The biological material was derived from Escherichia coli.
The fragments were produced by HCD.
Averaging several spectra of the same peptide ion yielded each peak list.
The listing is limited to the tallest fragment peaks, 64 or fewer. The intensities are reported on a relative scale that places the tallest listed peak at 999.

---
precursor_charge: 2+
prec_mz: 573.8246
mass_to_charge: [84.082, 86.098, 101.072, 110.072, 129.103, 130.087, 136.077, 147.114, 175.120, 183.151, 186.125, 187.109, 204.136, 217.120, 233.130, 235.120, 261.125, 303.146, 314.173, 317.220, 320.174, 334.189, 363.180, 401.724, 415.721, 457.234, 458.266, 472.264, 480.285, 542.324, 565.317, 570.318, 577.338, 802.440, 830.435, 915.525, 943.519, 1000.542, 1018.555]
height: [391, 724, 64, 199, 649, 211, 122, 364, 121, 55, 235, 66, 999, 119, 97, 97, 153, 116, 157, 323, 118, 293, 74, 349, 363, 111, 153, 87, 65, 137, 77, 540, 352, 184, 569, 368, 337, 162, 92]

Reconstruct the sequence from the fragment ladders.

Precursor: m/z 573.8246; charge: 2+; neutral mass: 1145.635 Da.

Here is the y series, read from the C-terminus and starting from water plus a proton (19.018):
y1 147.114: +128.096 = K
y2 204.136: +57.022 = G
y3 317.220: +113.084 = L/I
y4 480.285: +163.065 = Y
y5 577.338: +97.053 = P
Difference between MH+ and the last y ion: 569.30 = a gap that this step does not resolve

b ladder (N-terminus first), start = proton (1.007):
b2 320.174: +319.167 = tentatively R + Y, order unknown
b3 457.234: +137.060 = H
b4 570.318: +113.084 = L/I
b6 830.435: +260.117 = tentatively L/I + M(+15.99), or P + Y, order unknown
b7 943.519: +113.084 = L/I
b8 1000.542: +57.023 = G
Between the last b ion and the whole peptide (MH+ - H2O): 128.09 = K

From these steps alone: (319.167 Da)HLPYLGK. Each L may be isoleucine.

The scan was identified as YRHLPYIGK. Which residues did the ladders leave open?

319.167: YR, 319.164 by calculation
Its calculated mass is 1145.635 Da, and the precursor gives 1145.635.

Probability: 0.99
Fragment assignments:
imm(K-NH3): 84.08
imm(L/I): 86.10
imm(H): 110.07
y1-H2O: 129.10
y1-NH3: 130.09
imm(Y): 136.08
y1: 147.11
y2-H2O: 186.13
y2-NH3: 187.11
y2: 204.14
PY-CO internal: 233.13
PY internal: 261.13
b2-NH3: 303.15
y3: 317.22
b2: 320.17
b5 2+: 334.19
b6 2+: 415.72
b3: 457.23
b7 2+: 472.26
y4: 480.29
a4: 542.32
p-NH3 2+: 565.32
b4: 570.32
y5: 577.34
a6: 802.44
b6: 830.44
a7: 915.53
b7: 943.52
b8: 1000.54